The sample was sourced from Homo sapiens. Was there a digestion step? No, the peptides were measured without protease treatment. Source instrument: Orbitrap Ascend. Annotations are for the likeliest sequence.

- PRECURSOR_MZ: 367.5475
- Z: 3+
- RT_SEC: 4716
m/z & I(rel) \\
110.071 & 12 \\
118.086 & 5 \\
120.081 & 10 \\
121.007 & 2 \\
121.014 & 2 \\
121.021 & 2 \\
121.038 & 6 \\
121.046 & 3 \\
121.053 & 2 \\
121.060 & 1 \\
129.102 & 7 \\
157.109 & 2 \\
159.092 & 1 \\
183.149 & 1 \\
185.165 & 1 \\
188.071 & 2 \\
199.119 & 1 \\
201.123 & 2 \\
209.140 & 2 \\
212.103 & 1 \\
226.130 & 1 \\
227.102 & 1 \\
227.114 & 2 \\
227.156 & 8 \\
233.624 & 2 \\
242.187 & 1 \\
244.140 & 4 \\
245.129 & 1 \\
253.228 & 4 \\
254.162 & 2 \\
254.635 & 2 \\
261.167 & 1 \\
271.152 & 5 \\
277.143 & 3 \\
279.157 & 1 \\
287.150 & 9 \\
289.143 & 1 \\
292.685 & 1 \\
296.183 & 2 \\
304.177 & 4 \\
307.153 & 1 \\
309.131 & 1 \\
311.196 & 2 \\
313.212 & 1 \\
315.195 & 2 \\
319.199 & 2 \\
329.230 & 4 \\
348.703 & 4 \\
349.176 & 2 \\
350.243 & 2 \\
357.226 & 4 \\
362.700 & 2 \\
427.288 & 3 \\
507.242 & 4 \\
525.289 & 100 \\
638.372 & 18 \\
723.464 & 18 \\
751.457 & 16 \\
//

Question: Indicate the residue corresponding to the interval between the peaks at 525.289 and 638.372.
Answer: With a residue mass of 113.084, leucine or isoleucine (L/I) matches the gap of 113.083.

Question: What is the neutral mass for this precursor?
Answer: M = (m/z − 1.00728) × 3 = 1099.621 Da.

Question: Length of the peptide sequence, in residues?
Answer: The peptide has 9 residues.

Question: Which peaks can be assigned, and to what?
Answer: 525.289 [b4], 723.464 [a6], 638.372 [b5], 751.457 [b6], 118.086 [y1], 254.162 [internal-RP], 296.183 [b2-NH3], 254.635 [b4-NH3²⁺], 157.109 [b2²⁺], 313.212 [b2]

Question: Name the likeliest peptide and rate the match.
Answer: RRPDLLTMV
Confidence in the match: high, 99%
Other possibilities: -

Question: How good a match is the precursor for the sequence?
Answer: +3.1 ppm, based on a calculated m/z of 367.5463.